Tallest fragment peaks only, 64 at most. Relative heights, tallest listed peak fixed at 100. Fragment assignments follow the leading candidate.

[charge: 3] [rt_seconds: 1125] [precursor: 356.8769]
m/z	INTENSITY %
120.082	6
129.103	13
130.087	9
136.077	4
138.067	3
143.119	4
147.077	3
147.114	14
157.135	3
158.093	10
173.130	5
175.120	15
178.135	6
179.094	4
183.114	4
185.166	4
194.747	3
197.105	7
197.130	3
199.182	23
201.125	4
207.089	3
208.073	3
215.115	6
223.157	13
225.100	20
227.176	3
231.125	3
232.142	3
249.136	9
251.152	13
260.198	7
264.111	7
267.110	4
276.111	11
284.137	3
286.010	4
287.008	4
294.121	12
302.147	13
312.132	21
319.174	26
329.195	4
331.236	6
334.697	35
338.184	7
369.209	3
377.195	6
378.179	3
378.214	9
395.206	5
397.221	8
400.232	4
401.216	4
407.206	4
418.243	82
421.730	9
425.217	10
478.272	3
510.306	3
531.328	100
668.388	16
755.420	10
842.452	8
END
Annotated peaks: y1-NH3 at 158.093; int(LS-CO) at 173.130; y1 at 175.120; int(LS-H2O) at 183.114; int(SH-CO) at 197.105; a2 at 199.182; int(LS) at 201.125; int(SH-H2O) at 207.089; y2-NH3 at 215.115; int(HL-CO) at 223.157; int(SH) at 225.100; b2 at 227.176; y2 at 232.142; int(HL) at 251.152; int(SSH-H2O) at 294.121; y3-NH3 at 302.147; int(SSH) at 312.132; y3 at 319.174; y6++ at 334.697; int(SHL) at 338.184; y7-H2O++ at 369.209; y7++ at 378.214; y4-H2O at 400.232; y4-NH3 at 401.216; y4 at 418.243; y8++ at 421.730; int(LSSH) at 425.217; y9++ at 478.272; y5 at 531.328; y6 at 668.388; y7 at 755.420; y8 at 842.452
Call: ILSSHLVSGR 0.99
PTMs: none; Elemental formula: C46H81N15O14; Theoretical neutral mass: 1067.6087 Da; Mass error: +0.1 ppm; Explained intensity: 74%

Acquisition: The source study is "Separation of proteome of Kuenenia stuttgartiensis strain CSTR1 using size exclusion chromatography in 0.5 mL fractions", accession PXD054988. organism=Candidatus Kuenenia stuttgartensis. French press lysis, SEC (Superdex 200, 100 mM ammonium bicarbonate), GAPDH internal standard, DTT/IAA, trypsin digestion, C18 desalting, nano-LC-MS/MS on Orbitrap Fusion, 60 min gradient. The sample: run type: fraction series; strain: CSTR1; material: cell extract; extract: size exclusion fraction F4 (0.5 mL); fraction: F4. Proteins were cut into peptides with trypsin. The mass spectrometer used was Orbitrap Fusion, with HCD as the fragmentation method.